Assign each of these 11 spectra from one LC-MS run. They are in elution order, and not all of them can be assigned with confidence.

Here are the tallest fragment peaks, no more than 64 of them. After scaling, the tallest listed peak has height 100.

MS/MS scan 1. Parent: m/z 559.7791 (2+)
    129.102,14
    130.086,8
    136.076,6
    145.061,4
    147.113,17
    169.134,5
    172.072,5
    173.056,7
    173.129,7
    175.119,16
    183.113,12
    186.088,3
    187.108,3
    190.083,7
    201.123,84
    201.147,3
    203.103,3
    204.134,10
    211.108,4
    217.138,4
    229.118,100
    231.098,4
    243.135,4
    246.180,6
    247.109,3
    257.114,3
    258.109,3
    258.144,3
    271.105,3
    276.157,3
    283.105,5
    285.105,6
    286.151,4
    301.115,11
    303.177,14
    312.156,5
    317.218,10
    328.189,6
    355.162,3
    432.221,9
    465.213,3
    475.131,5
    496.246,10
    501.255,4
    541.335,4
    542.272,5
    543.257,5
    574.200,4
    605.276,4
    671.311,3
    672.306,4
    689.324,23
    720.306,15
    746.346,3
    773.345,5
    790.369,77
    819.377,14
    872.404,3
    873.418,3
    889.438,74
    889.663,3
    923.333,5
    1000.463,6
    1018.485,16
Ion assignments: 175.119 (y1), 303.177 (y2), 432.221 (y3), 689.324 (y5), 790.369 (y6), 889.438 (y7), 1018.485 (y8), 229.118 (b2), 328.189 (b3), 286.151 (y2-NH3), 542.272 (y4-H2O), 543.257 (y4-NH3), 671.311 (y5-H2O), 773.345 (y6-NH3), 872.404 (y7-NH3), 1000.463 (y8-H2O), 211.108 (b2-H2O), 201.123 (a2), 203.103 (TE-CO internal), 231.098 (TE internal), 258.109 (EQ internal)
Shortlist:
#1 VEVTEQEQR selected as M+1, probability 99%
Modified residues: none
Elemental formula: C45H76N14O19
Calculated monoisotopic mass: 1116.5411 Da
Protein: Nodal modulator 1 (A0A8R2LWA9)

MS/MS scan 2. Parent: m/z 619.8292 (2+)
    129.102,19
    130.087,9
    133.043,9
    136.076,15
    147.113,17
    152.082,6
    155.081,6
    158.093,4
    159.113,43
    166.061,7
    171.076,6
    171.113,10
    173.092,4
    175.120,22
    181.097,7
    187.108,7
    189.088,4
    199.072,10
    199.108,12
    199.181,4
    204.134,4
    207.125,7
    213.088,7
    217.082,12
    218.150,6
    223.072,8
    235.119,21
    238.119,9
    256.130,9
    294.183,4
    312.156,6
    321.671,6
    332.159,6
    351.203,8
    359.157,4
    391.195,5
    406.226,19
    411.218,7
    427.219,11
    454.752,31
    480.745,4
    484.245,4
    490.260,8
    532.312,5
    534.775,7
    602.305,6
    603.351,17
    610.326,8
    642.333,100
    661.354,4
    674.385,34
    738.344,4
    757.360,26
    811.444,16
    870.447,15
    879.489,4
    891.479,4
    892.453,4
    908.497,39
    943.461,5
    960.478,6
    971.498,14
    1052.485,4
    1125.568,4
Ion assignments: 175.120 (y1), 391.195 (y3), 490.260 (y4), 603.351 (y5), 674.385 (y6), 811.444 (y7), 406.226 (y7 2+), 908.497 (y8), 454.752 (y8 2+), 217.082 (b2), 427.219 (b4), 158.093 (y1-NH3), 199.072 (b2-H2O), 312.156 (b3-H2O), 189.088 (a2), 610.326 (p-H2O 2+)
Shortlist:
#1 ESLPHALVSER selected as M+1, probability 99%
Modified residues: none
Elemental formula: C53H88N16O18
Calculated monoisotopic mass: 1236.6463 Da

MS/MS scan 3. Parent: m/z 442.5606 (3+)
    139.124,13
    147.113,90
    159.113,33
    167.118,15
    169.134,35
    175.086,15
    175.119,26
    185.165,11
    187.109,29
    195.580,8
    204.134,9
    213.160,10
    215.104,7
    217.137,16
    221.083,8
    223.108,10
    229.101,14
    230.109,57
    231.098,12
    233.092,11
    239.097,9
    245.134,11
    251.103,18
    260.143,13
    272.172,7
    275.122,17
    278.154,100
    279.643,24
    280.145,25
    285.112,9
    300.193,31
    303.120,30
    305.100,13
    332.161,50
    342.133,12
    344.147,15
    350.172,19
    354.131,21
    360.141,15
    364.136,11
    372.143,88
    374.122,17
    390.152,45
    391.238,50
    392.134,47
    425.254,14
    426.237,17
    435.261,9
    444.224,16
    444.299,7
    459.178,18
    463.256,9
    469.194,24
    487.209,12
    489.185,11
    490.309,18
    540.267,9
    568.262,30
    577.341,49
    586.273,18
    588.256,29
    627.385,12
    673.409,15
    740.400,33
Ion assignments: 147.113 (y1), 278.154 (y2), 391.238 (y3), 490.309 (y4), 577.341 (y5), 740.400 (y6), 303.120 (b2), 390.152 (b3), 195.580 (b3 2+), 487.209 (b4), 586.273 (b5), 260.143 (y2-H2O), 285.112 (b2-H2O), 372.143 (b3-H2O), 469.194 (b4-H2O), 568.262 (b5-H2O), 275.122 (a2), 159.113 (SV-CO internal), 185.165 (VI-CO internal), 187.109 (SV internal), 213.160 (VI internal), 217.137 (IM-CO internal), 223.108 (YS-CO internal), 233.092 (YS-H2O internal), 245.134 (IM internal), 251.103 (YS internal), 300.193 (SVI internal), 332.161 (VYS-H2O internal), 350.172 (VYS internal), 463.256 (YSVI internal)
Shortlist:
#1 (+27.99)-HHSPVYSVIMK, probability 90%
Modified residues: formylation on the N-terminus
Elemental formula: C60H92N16O16S
Calculated monoisotopic mass: 1324.6598 Da
Protein: Egg-specific protein (693022, Q17219)

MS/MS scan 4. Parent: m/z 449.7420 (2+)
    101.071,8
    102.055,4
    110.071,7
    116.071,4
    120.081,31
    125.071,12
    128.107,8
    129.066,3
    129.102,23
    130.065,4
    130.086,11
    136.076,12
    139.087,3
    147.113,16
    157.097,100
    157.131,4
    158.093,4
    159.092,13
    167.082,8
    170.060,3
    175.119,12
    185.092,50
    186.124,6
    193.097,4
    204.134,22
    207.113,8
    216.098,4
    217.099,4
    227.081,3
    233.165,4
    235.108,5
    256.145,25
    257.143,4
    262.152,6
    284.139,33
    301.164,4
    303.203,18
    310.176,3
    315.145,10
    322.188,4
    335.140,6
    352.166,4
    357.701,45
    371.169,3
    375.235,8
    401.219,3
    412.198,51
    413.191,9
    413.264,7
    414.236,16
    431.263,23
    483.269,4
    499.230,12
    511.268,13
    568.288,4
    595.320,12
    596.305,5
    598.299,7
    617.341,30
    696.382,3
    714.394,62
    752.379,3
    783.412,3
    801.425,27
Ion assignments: 147.113 (y1), 204.134 (y2), 303.203 (y3), 431.263 (y4), 617.341 (y5), 714.394 (y6), 357.701 (y6 2+), 801.425 (y7), 401.219 (y7 2+), 185.092 (b2), 752.379 (b7), 129.102 (y1-H2O), 130.086 (y1-NH3), 186.124 (y2-H2O), 414.236 (y4-NH3), 783.412 (y7-H2O), 167.082 (b2-H2O), 157.097 (a2), 256.145 (PW-CO internal), 284.139 (PW internal), 315.145 (WQ internal), 371.169 (SPW internal), 412.198 (PWQ internal), 499.230 (SPWQ internal), 511.268 (PWQV internal), 568.288 (PWQVG internal), 101.071 (immonium Q), 159.092 (immonium W)
Shortlist:
#1 PSPWQVGK, probability 99%
Modified residues: none
Elemental formula: C42H63N11O11
Calculated monoisotopic mass: 897.4709 Da

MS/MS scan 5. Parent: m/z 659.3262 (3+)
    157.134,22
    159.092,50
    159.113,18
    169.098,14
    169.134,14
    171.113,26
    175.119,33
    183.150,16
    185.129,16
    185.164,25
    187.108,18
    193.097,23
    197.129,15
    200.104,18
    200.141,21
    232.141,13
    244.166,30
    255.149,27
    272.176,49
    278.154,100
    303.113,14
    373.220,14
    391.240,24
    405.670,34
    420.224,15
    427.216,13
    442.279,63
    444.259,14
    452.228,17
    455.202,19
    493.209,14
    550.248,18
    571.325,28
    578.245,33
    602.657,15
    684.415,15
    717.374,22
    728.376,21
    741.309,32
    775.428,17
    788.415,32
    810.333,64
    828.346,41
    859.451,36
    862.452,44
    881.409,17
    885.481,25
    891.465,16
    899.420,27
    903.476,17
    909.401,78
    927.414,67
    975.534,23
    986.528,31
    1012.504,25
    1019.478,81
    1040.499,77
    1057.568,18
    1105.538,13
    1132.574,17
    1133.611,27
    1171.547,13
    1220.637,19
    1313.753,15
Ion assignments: 175.119 (y1), 232.141 (y2), 442.279 (y4), 571.325 (y5), 885.481 (y8), 986.528 (y9), 1057.568 (y10), 303.113 (b3)
Shortlist:
#1 AAC(+57.02)DTSLAQATSNLEPIGR selected as M+1, probability 90%
Modified residues: carbamidomethylation on C3
Elemental formula: C80H135N25O31S
Calculated monoisotopic mass: 1973.9477 Da
Protein: Heterotrimeric guanine nucleotide-binding protein beta subunit (733012, Q1HPN1)

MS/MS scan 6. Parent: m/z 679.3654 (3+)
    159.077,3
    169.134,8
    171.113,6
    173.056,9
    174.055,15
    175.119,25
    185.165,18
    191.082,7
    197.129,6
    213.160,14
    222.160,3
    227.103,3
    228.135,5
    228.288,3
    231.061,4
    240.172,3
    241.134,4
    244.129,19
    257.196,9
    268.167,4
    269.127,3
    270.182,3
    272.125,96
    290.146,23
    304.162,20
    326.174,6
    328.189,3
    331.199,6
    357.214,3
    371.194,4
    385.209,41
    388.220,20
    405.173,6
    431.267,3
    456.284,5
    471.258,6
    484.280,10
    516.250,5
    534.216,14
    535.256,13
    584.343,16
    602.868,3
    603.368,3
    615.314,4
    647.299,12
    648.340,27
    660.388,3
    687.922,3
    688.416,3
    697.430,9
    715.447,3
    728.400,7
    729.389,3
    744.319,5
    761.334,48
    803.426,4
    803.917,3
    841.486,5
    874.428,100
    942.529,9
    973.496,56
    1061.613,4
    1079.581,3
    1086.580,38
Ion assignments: 175.119 (y1), 304.162 (y2), 516.250 (y4), 615.314 (y5), 728.400 (y6), 841.486 (y7), 942.529 (y8), 1079.581 (y9), 803.426 (y14 2+), 431.267 (b3)
Shortlist:
#1 K(+42.01)LFPDSNLHTIIVPDER, probability 35%
#2 (+42.01)-KLFPDSNLHTIIVPDER, probability 5%

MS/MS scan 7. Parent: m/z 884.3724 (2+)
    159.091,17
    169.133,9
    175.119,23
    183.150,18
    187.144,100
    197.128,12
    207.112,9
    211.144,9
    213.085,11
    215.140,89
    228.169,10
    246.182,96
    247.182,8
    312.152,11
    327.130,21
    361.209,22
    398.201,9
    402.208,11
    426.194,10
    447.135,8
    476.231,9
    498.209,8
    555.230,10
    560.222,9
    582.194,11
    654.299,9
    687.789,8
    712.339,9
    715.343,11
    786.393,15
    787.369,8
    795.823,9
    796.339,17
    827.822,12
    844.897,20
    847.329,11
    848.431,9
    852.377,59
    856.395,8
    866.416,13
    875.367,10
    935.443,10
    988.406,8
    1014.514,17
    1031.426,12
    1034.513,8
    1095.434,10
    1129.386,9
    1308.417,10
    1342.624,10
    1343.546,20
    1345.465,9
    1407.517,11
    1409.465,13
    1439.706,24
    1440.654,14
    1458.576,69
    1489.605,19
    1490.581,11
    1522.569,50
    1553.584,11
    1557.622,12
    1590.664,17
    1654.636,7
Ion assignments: 246.182 (y2), 361.209 (y3), 498.209 (y4), 1095.434 (y8), 1553.584 (y12), 1654.636 (y13), 827.822 (y13 2+), 215.140 (b2), 560.222 (b5), 1407.517 (b11), 1522.569 (b12), 228.169 (y2-H2O), 1489.605 (y12-CH4SO), 795.823 (y13-CH4SO 2+), 197.128 (b2-H2O), 312.152 (b3-H2O), 1557.622 (b13-CH4SO), 187.144 (a2), 875.367 (p-H2O 2+), 447.135 (TDDD internal), 159.091 (immonium W)
Shortlist:
#1 ITDDDLTM(+15.99)YWDDVK, carrying a sodium ion in place of a proton (+21.982 Da) at an undetermined site, probability 85%
#2 ITDDDLTMYW(+15.99)DDVK with a sodium ion in place of a proton (+21.982 Da); the site is not settled, probability 5%

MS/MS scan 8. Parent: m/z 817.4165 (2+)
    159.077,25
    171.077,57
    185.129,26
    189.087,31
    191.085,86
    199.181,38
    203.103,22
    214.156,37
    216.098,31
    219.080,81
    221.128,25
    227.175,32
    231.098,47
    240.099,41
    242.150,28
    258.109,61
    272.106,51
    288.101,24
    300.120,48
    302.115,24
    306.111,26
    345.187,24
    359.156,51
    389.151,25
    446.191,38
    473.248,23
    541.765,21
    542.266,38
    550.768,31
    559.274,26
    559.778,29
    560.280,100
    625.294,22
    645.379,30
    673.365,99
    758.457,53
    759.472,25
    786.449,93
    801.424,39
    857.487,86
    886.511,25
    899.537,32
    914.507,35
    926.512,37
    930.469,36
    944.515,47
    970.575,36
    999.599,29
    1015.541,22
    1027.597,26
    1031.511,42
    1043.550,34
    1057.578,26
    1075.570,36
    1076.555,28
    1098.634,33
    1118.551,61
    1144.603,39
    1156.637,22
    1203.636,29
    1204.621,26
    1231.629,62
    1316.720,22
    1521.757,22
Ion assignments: 345.187 (y3), 473.248 (y4), 560.280 (y5), 673.365 (y6), 801.424 (y7), 930.469 (y8), 1031.511 (y9), 1118.551 (y10), 559.778 (y10 2+), 625.294 (y11 2+), 227.175 (b2), 542.266 (y5-H2O), 550.768 (y10-H2O 2+), 199.181 (a2), 288.101 (SMS-H2O internal), 306.111 (SMS internal), 359.156 (TEQ internal), 446.191 (STEQ internal)
Shortlist:
#1 LIASMSTEQLSQT(-18.01)SR, probability 45%
#2 LIASMSTEQLSQTS(-18.01)R, probability 40%

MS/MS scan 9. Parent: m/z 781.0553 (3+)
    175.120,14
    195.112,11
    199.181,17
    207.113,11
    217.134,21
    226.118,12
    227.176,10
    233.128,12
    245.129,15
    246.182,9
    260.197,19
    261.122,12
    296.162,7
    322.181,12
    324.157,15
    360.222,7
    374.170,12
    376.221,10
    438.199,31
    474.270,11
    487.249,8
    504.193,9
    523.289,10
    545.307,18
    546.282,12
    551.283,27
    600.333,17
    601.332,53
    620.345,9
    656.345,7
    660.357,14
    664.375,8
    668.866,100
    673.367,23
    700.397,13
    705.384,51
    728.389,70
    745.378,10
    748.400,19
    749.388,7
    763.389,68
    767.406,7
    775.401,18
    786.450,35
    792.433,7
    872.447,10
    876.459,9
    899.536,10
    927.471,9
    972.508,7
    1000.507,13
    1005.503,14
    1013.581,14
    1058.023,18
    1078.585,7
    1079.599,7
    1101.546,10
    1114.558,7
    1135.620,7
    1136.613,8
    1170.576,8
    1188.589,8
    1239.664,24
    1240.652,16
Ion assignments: 376.221 (y4), 601.332 (y6), 748.400 (y7), 876.459 (y8), 1005.503 (y9), 927.471 (y16 2+), 487.249 (b4), 600.333 (b5), 728.389 (b6), 972.508 (b8), 1101.546 (b9), 551.283 (b9 2+), 1188.589 (b10), 1170.576 (b10-H2O), 700.397 (a6), 374.170 (PFE internal)
Shortlist:
#1 RLC(+57.02)GLQPFESFEQFPQSAAK selected as M+1, probability 99%
Modified residues: carbamidomethylation on C3
Elemental formula: C105H158N28O31S
Calculated monoisotopic mass: 2339.1369 Da
Protein: Chorion peroxidase (Bm-pxt, A0A348B065)

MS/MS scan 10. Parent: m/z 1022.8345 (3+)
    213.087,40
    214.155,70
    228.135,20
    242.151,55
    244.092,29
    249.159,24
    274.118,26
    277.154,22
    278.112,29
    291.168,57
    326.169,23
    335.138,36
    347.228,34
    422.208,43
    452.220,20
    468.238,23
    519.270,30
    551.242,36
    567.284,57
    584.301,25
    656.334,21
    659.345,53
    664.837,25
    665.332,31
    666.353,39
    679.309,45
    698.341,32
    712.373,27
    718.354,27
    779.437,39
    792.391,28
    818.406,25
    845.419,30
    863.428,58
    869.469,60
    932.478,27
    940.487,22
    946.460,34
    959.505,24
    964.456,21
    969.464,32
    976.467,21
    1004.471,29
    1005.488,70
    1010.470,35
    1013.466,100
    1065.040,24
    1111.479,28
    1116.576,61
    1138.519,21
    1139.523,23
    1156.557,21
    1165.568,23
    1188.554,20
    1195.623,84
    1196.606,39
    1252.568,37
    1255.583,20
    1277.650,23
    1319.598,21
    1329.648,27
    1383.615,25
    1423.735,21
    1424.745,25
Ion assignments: 291.168 (y3), 422.208 (y4), 551.242 (y5), 679.309 (y6), 792.391 (y7), 863.428 (y8), 1010.470 (y9), 1138.519 (y10), 1252.568 (y11), 1383.615 (y12), 242.151 (b2), 584.301 (b5), 940.487 (b8), 1423.735 (b12), 712.373 (b12 2+), 845.419 (y8-H2O), 946.460 (y9-CH4SO), 1319.598 (y12-CH4SO), 567.284 (b5-NH3), 214.155 (a2), 1139.523 (y10 isotope), 1424.745 (b12 isotope)
Shortlist:
#1 QIENVMKPIEQLTSAMNQM(+15.99)ALQEMGSK selected as M+1, probability 85%
#2 QIENVMKPIEQ(+0.98)LTSAMNQM(+15.99)ALQEMGSK, probability 10%
Modified residues: oxidation on M19
Elemental formula: C127H217N35O44S4
Calculated monoisotopic mass: 3064.4701 Da
Protein: SHSP domain-containing protein (101736652, A0A8R1WFA8)

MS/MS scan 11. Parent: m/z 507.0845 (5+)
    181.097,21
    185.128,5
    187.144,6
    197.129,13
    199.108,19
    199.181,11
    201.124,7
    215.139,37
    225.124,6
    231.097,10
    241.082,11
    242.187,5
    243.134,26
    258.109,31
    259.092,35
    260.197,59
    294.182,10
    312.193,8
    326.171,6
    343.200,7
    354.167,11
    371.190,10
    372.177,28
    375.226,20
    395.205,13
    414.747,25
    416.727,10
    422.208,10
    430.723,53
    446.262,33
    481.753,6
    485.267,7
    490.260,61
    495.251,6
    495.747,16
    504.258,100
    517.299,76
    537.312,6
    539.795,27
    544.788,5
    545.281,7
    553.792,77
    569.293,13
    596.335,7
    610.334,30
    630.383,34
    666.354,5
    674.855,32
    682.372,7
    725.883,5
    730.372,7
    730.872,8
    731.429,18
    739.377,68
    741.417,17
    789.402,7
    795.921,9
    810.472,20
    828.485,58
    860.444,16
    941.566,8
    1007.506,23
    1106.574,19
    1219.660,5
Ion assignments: 260.197 (y2), 375.226 (y3), 446.262 (y4), 517.299 (y5), 630.383 (y6), 731.429 (y7), 828.485 (y8), 414.747 (y8 2+), 941.566 (y9), 215.139 (b2), 537.312 (b4), 789.402 (b6), 395.205 (b6 2+), 860.444 (b7), 430.723 (b7 2+), 1007.506 (b8), 504.258 (b8 2+), 1106.574 (b9), 553.792 (b9 2+), 1219.660 (b10), 610.334 (b10 2+), 674.855 (b11 2+), 739.377 (b12 2+), 795.921 (b13 2+), 242.187 (y2-H2O), 810.472 (y8-H2O), 197.129 (b2-H2O), 422.208 (b7-NH3 2+), 495.251 (b8-H2O 2+), 495.747 (b8-NH3 2+), 544.788 (b9-H2O 2+), 545.281 (b9-NH3 2+), 730.372 (b12-H2O 2+), 187.144 (a2), 181.097 (PT-H2O internal), 185.128 (LA internal), 199.108 (PT internal), 225.124 (LE-H2O internal), 231.097 (EE-CO internal), 241.082 (EE-H2O internal), 243.134 (LE internal), 258.109 (AAD internal), 259.092 (EE internal), 294.182 (LPT-H2O internal), 312.193 (LPT internal), 354.167 (LEE-H2O internal), 371.190 (LAAD internal), 372.177 (LEE internal), 569.293 (PTLAAD internal), 730.872 (b12-H2O 2+ isotope)
Shortlist:
#1 LTHK(+57.02)HDAFVLEEILPTLAADLK, probability 35%
#2 LTH(+57.02)KHDAFVLEEILPTLAADLK, probability 25%
#3 LTHKH(+57.02)DAFVLEEILPTLAADLK, probability 10%

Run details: Species of origin: Bombyx mori. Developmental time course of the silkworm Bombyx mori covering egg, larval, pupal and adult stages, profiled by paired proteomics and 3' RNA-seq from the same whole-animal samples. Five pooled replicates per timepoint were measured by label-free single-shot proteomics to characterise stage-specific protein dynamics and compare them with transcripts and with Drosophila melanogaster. Sample conditions: material: whole animal; time: egg, freshly laid (white); stage: egg. Peptides were produced with trypsin as the protease. The instrument was Orbitrap Exploris 480, and the fragmentation method was HCD.